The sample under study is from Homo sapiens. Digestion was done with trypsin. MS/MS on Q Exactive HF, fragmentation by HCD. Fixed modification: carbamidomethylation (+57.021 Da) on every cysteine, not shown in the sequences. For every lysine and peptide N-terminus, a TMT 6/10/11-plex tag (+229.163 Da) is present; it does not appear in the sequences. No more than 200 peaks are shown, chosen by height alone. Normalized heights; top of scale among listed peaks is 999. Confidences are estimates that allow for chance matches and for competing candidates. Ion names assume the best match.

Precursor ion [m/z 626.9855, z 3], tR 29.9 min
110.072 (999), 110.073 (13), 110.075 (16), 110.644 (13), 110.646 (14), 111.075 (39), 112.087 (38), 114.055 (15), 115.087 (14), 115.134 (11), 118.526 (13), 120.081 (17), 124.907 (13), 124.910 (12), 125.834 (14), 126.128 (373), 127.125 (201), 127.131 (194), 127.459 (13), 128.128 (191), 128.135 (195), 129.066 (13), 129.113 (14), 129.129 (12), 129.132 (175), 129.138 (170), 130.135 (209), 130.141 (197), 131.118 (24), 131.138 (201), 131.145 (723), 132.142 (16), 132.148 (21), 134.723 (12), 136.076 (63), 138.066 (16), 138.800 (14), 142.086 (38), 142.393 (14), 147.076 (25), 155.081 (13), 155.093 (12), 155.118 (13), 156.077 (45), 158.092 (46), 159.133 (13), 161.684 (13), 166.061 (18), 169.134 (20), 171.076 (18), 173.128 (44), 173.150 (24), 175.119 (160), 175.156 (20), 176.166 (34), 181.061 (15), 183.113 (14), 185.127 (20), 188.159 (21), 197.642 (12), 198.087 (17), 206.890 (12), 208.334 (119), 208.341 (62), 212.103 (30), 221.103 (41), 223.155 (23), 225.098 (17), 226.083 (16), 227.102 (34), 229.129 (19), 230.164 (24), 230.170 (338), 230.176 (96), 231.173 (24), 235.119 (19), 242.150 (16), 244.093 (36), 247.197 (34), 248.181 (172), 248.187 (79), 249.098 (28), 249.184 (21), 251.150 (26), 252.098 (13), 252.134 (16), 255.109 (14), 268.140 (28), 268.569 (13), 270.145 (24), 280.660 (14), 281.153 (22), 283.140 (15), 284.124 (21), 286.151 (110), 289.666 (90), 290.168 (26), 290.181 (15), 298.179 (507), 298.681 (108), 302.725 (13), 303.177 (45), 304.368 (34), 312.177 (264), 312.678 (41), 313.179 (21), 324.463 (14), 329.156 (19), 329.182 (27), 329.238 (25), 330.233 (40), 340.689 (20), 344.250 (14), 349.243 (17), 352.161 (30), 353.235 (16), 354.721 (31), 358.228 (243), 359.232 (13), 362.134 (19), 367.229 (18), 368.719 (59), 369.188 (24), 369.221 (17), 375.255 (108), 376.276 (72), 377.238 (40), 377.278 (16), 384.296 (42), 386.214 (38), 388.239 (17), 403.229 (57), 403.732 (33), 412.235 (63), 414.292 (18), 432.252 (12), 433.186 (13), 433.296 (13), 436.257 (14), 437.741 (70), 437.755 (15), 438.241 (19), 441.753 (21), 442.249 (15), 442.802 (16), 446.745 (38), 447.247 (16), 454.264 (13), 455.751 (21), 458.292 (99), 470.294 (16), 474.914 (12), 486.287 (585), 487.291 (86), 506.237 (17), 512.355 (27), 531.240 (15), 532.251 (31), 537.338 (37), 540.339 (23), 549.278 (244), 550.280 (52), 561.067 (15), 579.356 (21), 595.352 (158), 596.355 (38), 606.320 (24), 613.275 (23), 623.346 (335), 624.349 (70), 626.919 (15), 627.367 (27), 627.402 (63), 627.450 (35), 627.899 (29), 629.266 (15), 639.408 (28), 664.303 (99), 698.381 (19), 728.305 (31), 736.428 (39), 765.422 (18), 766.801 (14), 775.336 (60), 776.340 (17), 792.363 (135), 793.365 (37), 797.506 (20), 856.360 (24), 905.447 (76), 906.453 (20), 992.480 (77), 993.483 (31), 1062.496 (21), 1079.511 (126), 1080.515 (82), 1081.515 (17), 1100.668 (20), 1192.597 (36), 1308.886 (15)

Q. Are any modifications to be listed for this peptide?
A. Yep: oxidation on M11.

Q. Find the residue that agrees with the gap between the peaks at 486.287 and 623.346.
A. The observed gap, 137.059, agrees with the residue mass of histidine (H), 137.059.

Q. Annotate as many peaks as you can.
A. 175.119 [y1]; 303.177 [y2]; 613.275 [y4]; 728.305 [y5]; 856.360 [y6]; 358.228 [b1]; 486.287 [b2]; 623.346 [b3]; 312.177 [b3++]; 736.428 [b4]; 368.719 [b4++]; 412.235 [b5++]; 455.751 [b6++]; 158.092 [y1-NH3]; 286.151 [y2-NH3]; 386.214 [y3-CH4SO]; 433.186 [y3-NH3]; 549.278 [y4-CH4SO]; 664.303 [y5-CH4SO]; 792.363 [y6-CH4SO]; 905.447 [y7-CH4SO]; 992.480 [y8-CH4SO]; 1079.511 [y9-CH4SO]; 1192.597 [y10-CH4SO]; 606.320 [b3-NH3]; 403.229 [b5-H2O++]; 446.745 [b6-H2O++]; 330.233 [a1]; 458.292 [a2]; 595.352 [a3]; 223.155 [int(HL-CO)]; 242.150 [int(LQ)]; 244.093 [int(QD)]; 251.150 [int(HL)]; 329.182 [int(SLQ)]; 110.072 [imm H]; 112.087 [imm R-NH3]; 129.113 [imm R]; 136.076 [imm Y]; 230.170 [intact tag]; 126.128 [reporter]; 127.125 [reporter]; 127.131 [reporter]; 128.128 [reporter]; 128.135 [reporter]; 129.129 [reporter]; 129.132 [reporter]; 129.138 [reporter]; 130.135 [reporter]; 130.141 [reporter]; 131.138 [reporter]; 131.145 [reporter]; 132.142 [reporter M+1]; 132.148 [reporter M+1]; 231.173 [intact tag M+1]; 312.678 [b3++ M+1]; 313.179 [b3++ M+2]; 359.232 [b1 M+1]; 369.221 [b4++ M+1]; 403.732 [b5-H2O++ M+1]; 447.247 [b6-H2O++ M+1]; 487.291 [b2 M+1]; 550.280 [y4-CH4SO M+1]; 596.355 [a3 M+1]; 624.349 [b3 M+1]; 793.365 [y6-CH4SO M+1]; 906.453 [y7-CH4SO M+1]; 993.483 [y8-CH4SO M+1]; 1080.515 [y9-CH4SO M+1]; 1081.515 [y9-CH4SO M+2]

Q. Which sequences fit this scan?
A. QQHLSSLQDYM[Oxidation]QR
ID confidence: very strong
Alternative assignments: n/a